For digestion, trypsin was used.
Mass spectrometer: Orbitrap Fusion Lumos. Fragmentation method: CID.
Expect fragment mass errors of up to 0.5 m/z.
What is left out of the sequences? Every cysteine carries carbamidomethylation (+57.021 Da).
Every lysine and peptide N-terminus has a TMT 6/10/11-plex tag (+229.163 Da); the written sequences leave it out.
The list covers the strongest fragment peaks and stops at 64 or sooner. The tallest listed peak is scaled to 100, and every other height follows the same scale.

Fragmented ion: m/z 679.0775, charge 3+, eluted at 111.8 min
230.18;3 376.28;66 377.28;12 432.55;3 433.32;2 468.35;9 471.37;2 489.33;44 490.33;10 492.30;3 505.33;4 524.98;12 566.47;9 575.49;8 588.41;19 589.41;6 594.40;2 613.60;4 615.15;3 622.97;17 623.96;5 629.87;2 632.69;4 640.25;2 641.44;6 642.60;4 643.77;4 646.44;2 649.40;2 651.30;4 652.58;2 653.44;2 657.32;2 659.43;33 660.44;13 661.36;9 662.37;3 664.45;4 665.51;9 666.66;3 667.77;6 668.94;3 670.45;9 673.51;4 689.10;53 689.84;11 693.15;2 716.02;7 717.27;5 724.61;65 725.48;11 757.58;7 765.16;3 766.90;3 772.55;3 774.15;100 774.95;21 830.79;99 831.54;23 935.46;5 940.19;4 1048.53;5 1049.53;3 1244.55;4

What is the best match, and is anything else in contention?
#1 FDPQFALTNIAVLK [99%]

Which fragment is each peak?
- 376.28: y1 +K
- 489.33: y2 +L
- 588.41: y3 +V
- 659.43: y4 +A
- 492.30: b2 +FD
- 717.27: b4 +PQ
- 935.46: b6 +FA
- 468.35: b6^2+
- 1048.53: b7 +L
- 524.98: b7^2+
- 575.49: b8^2+ +T
- 689.10: b10^2+ +NI
- 724.61: b11^2+ +A
- 774.15: b12^2+ +V
- 830.79: b13^2+ +L
- 471.37: y2-H2O
- 641.44: y4-H2O
- 566.47: b8-H2O^2+
- 490.33: y2 13C
- 660.44: y4 13C
- 1049.53: b7 13C

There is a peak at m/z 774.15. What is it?
You are looking at b12^2+ at m/z 774.15, which corresponds to the first 12 residues (FDPQFALTNIAV), charge 2+.